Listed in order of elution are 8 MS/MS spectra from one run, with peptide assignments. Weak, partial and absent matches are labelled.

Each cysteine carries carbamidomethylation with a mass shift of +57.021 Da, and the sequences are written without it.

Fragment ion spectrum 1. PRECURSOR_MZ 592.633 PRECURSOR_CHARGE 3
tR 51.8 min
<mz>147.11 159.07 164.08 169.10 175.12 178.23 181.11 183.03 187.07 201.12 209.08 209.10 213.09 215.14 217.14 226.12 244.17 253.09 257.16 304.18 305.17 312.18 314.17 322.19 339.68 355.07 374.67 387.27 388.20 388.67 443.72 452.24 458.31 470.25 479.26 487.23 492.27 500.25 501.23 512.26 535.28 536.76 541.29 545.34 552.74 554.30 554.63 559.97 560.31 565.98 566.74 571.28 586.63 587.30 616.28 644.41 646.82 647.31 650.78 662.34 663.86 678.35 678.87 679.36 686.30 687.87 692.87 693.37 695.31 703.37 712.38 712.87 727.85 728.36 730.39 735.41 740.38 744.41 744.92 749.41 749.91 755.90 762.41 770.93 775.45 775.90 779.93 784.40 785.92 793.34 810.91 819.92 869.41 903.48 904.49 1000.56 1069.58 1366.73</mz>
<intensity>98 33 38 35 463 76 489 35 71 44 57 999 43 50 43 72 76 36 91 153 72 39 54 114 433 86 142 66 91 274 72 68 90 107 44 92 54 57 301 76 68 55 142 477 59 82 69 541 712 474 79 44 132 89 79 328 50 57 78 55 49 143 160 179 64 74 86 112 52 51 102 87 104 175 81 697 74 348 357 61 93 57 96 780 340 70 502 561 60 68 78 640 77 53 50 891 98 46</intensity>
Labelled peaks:
ion	m/z
y1 +R	175.12
y3 +IV	387.27
y4 +A	458.31
y5 +S	545.34
y6 +V	644.41
y7 +M	775.45
y9 +PQ	1000.56
y11++ +RS(ph)	662.34
y12++ +M	727.85
y13++ +I	784.40
y14++ +A	819.92
b2 +HA	209.10
b3 +I	322.19
b5++ +MR	305.17
b6++ +S(ph)	388.67
b8++ +PQ	501.23
b9++ +M	566.74
b10++ +V	616.28
b12++ +SA	695.31
y2-NH3	257.16
y9-NH3++	492.27
y10-H3PO4	1069.58
y12-H3PO4++	678.87
y13-H3PO4++	735.41
y14-H3PO4++	770.93
y14-H2O++	810.91
b3-H2O	304.18
b6-H3PO4	678.35
b6-H3PO4++	339.68
b7-H3PO4++	388.20
b8-H3PO4++	452.24
b11-H2O++	650.78
b12-H2O++	686.30
a2	181.11
prec-H3PO4+++	559.97
prec-H2O+++	586.63
internal-PQ	226.12
prec-H3PO4+++ isotope	560.31
First choice: HAIMRS(ph)PQMVSAIVR (prob. 99%)
Chemical formula: C72H127N24O22PS2
Share of listed intensity explained: 66%
Measured neutral mass: 1774.877 Da

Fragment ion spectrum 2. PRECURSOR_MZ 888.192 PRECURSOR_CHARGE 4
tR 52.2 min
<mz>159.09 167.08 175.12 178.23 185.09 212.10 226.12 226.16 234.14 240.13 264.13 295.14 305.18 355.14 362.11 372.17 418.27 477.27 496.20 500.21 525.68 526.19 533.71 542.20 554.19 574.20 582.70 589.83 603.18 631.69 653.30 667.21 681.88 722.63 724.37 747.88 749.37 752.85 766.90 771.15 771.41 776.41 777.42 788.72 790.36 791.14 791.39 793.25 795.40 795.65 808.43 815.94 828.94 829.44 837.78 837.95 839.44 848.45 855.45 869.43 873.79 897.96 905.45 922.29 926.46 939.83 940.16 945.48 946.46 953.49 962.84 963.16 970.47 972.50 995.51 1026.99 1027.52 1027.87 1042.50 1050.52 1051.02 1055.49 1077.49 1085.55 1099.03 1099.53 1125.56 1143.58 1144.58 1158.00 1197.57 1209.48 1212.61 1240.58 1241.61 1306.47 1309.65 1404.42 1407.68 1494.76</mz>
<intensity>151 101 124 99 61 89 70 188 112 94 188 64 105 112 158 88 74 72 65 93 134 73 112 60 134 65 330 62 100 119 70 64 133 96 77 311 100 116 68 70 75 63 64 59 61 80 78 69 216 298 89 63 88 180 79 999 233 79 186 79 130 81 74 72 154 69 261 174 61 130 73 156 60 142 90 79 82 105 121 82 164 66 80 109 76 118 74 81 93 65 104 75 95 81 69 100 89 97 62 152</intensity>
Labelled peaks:
ion	m/z
y1 +R	175.12
y8++	477.27
y10++ +PK	589.83
y12++ +PS	681.88
y15++ +PNT	837.95
y20++	1085.55
y22+++ +PR	808.43
y24+++ +PV	873.79
y27+++ +SPT(ph)	995.51
y29++++ +PP	795.40
b3 +WGQ	372.17
b6 +PPS	653.30
b29+++	1050.52
y7-NH3	839.44
y15-H2O++	828.94
y15-NH3++	829.44
b3-NH3	355.14
imm W	159.09
y29++++ isotope	795.65
First choice: WGQPPSPT(ph)PVPRPPDADPNTPSPKPLEGRPER (prob. 50%); or WGQPPS(ph)PTPVPRPPDADPNTPSPKPLEGRPER (prob. 40%)
Localization is not certain.
Measured neutral mass: 3548.739 Da

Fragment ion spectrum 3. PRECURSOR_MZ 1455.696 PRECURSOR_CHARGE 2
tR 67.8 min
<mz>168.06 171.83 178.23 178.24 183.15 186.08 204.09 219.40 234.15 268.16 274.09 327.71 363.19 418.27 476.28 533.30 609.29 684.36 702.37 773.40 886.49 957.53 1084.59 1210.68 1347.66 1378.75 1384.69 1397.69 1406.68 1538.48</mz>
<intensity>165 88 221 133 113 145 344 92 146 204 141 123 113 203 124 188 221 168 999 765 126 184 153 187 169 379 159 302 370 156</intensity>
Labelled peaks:
ion	m/z
y2 +SK	234.15
y3 +E	363.19
y4 +L	476.28
y6 +PE	702.37
y7 +A	773.40
y8 +I	886.49
y9 +A	957.53
y12 +GPV	1210.68
y14 +PA	1378.75
y21++	1084.59
y25++	1347.66
y6-H2O	684.36
prec-H3PO4++	1406.68
internal-PVA	268.16
First choice: SEEETS(ph)PLVTHQNPAGPVAIAPELESK (prob. 75%); or SEEET(ph)SPLVTHQNPAGPVAIAPELESK (prob. 10%); or S(ph)EEETSPLVTHQNPAGPVAIAPELESK (prob. 5%)
Localization is not certain.
Measured neutral mass: 2909.377 Da

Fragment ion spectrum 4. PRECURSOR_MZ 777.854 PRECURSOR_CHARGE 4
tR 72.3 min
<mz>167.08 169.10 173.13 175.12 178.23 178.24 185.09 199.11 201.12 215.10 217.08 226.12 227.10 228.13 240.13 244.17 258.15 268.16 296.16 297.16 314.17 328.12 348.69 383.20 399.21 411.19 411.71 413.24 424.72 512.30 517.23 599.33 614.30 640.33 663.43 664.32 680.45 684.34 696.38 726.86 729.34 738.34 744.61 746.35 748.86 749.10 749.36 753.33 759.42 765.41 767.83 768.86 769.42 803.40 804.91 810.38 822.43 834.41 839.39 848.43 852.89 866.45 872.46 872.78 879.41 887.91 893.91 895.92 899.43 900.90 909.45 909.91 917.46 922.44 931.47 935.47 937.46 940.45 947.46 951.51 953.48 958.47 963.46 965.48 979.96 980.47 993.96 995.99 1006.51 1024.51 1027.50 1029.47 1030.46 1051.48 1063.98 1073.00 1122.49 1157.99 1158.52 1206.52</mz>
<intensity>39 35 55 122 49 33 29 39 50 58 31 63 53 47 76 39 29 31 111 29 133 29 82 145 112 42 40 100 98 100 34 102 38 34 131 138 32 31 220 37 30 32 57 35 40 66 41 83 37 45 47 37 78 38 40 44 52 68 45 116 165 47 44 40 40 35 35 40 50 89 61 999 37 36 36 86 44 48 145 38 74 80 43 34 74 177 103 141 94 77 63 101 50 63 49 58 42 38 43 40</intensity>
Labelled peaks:
ion	m/z
y1 +R	175.12
y3 +SH	399.21
y4 +L	512.30
y5 +S	599.33
y6 +P	696.38
y6++	348.69
y9 +STS(ph)	1051.48
y10 +A	1122.49
y22+++	753.33
b11	1206.52
y7-H3PO4	765.41
y7-H3PO4++	383.20
y8-H3PO4	866.45
y9-H3PO4	953.48
y9-H2O++	517.23
y10-H3PO4	1024.51
First choice: AT(ph)VVVEATEPEPSGSIGNPAASTS(ph)PSLSHR (prob. 45%); or ATVVVEATEPEPSGS(ph)IGNPAASTS(ph)PSLSHR (prob. 15%); or ATVVVEAT(ph)EPEPSGSIGNPAASTS(ph)PSLSHR (prob. 15%); or ATVVVEATEPEPS(ph)GSIGNPAASTS(ph)PSLSHR (prob. 10%)
Localization is not certain.
Measured neutral mass: 3107.387 Da

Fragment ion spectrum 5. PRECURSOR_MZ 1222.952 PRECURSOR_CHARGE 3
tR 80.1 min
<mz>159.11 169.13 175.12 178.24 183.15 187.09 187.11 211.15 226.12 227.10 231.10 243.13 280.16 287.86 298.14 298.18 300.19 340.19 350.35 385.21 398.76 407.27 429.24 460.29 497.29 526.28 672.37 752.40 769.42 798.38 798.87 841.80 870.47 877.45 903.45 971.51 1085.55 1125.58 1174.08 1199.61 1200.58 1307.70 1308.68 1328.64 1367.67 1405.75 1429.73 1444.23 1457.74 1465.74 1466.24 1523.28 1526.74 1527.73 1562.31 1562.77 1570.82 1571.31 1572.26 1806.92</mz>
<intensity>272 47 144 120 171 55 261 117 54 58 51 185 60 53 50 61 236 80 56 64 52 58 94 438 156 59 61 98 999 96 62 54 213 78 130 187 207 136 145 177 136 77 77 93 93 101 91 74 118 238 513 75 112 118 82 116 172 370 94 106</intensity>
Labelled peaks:
ion	m/z
y1 +R	175.12
y4 +ALT	460.29
y6 +PD	672.37
y7 +P	769.42
y7++	385.21
y8 +T	870.47
y9 +T	971.51
y10 +N	1085.55
y11 +N	1199.61
y12 +E	1328.64
y14 +PT	1526.74
b2 +SV	187.11
b3 +I	300.19
b4 +E	429.24
b5 +P	526.28
b13	1405.75
y7-NH3	752.40
y15-H3PO4++	798.38
y17-H3PO4++	903.45
y26-H3PO4++	1367.67
y28-H3PO4++	1465.74
y29-NH3++	1562.77
y30-H3PO4++	1570.82
a2	159.11
internal-PL-CO	183.15
internal-PL	211.15
internal-EP	227.10
internal-TE	231.10
internal-IE	243.13
internal-PVT-H2O	280.16
internal-PVT	298.18
internal-IEP	340.19
y28-H3PO4++ isotope	1466.24
y30-H3PO4++ isotope	1571.31
First choice: SVIEPLPVTPTRDVATSPIS(ph)PTENNTTPPDALTR (prob. 90%); or SVIEPLPVTPTRDVATS(ph)PISPTENNTTPPDALTR (prob. 5%)
Localization is not certain.
Chemical formula: C155H257N42O58P
Share of listed intensity explained: 74%
Measured neutral mass: 3665.834 Da

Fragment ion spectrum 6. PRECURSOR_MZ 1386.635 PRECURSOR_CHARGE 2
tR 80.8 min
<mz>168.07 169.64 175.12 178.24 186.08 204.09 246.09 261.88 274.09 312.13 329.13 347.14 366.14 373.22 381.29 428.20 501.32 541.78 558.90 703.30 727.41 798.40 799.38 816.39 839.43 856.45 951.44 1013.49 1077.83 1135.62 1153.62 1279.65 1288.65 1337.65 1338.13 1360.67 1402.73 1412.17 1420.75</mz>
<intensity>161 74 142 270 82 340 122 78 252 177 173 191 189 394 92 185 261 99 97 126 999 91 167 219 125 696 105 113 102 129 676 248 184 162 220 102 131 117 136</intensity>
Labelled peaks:
ion	m/z
y1 +R	175.12
y3 +PT	373.22
y4 +K	501.32
y6 +PE	727.41
y7 +E	856.45
y10 +PTV	1153.62
b2 +NM	246.09
b3 +T	347.14
b6 +VEQ	703.30
b7 +L	816.39
y7-NH3	839.43
y10-H2O	1135.62
y13-H3PO4	1420.75
b3-H2O	329.13
b4-H2O	428.20
prec-H3PO4++	1337.65
First choice: NMTVEQLLTGS(ph)PTS(ph)PTVEPEKPTR (prob. 75%); or NMTVEQLLT(ph)GSPTS(ph)PTVEPEKPTR (prob. 10%); or another sequence or form (prob. 15%)
Localization is not certain.
Measured neutral mass: 2771.255 Da

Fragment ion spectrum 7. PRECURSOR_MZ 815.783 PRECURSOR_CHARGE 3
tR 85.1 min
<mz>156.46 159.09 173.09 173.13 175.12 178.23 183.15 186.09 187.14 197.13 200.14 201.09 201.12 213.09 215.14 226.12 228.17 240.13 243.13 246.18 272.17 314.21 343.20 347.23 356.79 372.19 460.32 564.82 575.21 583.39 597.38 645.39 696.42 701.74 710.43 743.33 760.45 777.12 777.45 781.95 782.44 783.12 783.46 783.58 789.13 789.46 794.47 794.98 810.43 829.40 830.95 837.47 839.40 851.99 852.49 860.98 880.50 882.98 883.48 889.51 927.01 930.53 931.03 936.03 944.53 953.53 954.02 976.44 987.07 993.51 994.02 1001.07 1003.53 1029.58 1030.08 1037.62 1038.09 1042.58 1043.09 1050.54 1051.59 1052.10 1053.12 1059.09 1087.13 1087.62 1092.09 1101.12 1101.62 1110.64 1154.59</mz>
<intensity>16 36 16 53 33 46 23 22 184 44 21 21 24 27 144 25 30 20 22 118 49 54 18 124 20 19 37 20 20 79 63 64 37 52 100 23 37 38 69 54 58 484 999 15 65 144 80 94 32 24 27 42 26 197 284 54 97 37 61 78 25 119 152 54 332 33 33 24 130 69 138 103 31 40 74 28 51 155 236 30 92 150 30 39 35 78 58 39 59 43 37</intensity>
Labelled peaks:
ion	m/z
y2 +VK	246.18
y3 +T	347.23
y4 +I	460.32
y6 +GQ	645.39
b2 +TI	215.14
b3 +V	314.21
b5 +IR	583.39
b10++	597.38
b12++ +PE	710.43
b17++	993.51
y2-H2O	228.17
y11-H3PO4	1154.59
y16-H3PO4++	882.98
b2-H2O	197.13
b14-H3PO4++	794.47
b15-H3PO4++	851.99
b16-H3PO4++	880.50
b17-H3PO4++	944.53
b18-H3PO4++	1001.07
b19-H3PO4++	1051.59
b20-H3PO4++	1101.12
a2	187.14
prec-H3PO4+++	783.12
internal-QIT	343.20
prec-H3PO4+++ isotope	783.46
b14-H3PO4++ isotope	794.98
b15-H3PO4++ isotope	852.49
y16-H3PO4++ isotope	883.48
b17++ isotope	994.02
b19-H3PO4++ isotope	1052.10
b20-H3PO4++ isotope	1101.62
First choice: TIVIRPPFLRPEVS(ph)DGQITVK (prob. 99%)
Chemical formula: C108H182N29O33P
Share of listed intensity explained: 60%
Measured neutral mass: 2444.327 Da

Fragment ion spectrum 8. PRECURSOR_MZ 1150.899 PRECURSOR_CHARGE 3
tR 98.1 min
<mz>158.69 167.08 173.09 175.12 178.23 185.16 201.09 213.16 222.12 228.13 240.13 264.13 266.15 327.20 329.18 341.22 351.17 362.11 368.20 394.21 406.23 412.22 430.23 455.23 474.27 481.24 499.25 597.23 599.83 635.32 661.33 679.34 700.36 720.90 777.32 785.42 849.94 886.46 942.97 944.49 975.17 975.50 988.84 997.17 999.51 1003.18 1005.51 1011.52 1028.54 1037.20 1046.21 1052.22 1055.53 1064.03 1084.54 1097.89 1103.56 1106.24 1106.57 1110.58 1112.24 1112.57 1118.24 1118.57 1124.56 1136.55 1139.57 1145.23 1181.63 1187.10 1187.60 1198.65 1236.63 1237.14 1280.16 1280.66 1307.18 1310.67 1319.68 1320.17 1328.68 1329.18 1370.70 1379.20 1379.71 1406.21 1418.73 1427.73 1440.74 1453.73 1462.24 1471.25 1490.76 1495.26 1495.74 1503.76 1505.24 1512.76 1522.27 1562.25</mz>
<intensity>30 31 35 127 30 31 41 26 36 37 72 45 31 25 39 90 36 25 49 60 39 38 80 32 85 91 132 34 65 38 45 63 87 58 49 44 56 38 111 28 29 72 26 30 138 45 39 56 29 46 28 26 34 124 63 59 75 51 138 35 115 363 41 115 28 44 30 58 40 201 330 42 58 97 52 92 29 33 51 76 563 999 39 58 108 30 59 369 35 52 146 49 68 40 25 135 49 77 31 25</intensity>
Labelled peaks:
ion	m/z
y1 +R	175.12
y4 +AVE	474.27
y6 +PE	700.36
y9 +TAR	1028.54
y11 +AV	1198.65
y11++	599.83
y13++ +LE	720.90
y14++ +E	785.42
y15++ +E	849.94
y17++ +GE	942.97
y18++ +L	999.51
y19++ +E	1064.03
y21++ +FV	1187.10
y22++ +V	1236.63
y23++ +S	1280.16
y24++ +P	1328.68
y25++ +T	1379.20
y26++ +P	1427.73
b2 +AE	201.09
b3 +K	329.18
b4 +T	430.23
b5 +S(ph)	597.23
y9-NH3	1011.52
y11-NH3	1181.63
y12-NH3	1310.67
y19-NH3++	1055.53
y24-H2O++	1319.68
y24-NH3++	1320.17
y25-NH3++	1370.70
y26-H2O++	1418.73
y27-H3PO4++	1462.24
y28-H3PO4++	1512.76
b4-H2O	412.22
b5-H3PO4	499.25
b7-H2O	777.32
a2	173.09
prec-H3PO4+++	1118.24
prec-NH3+++	1145.23
prec-H3PO4+++ isotope	1118.57
y21++ isotope	1187.60
y22++ isotope	1237.14
y23++ isotope	1280.66
y24++ isotope	1329.18
y25++ isotope	1379.71
First choice: AEKTS(ph)PTPSVFVELGEEELEAVTARPEAVER (prob. 99%)
Chemical formula: C146H237N38O56P
Share of listed intensity explained: 64%
Measured neutral mass: 3449.675 Da

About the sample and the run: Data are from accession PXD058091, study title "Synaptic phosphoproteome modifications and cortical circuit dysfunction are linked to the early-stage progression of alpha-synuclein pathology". The material is from Mus musculus. Sample conditions: strain: C57; material: sensorimotor cortex homogenate; treatment: monomeric alpha-synuclein (control); time: 3 months post-injection; extract: phosphopeptide enrichment (PolyMAC). The digest was prepared with trypsin. MS instrument: Orbitrap Fusion Lumos | fragmentation: HCD.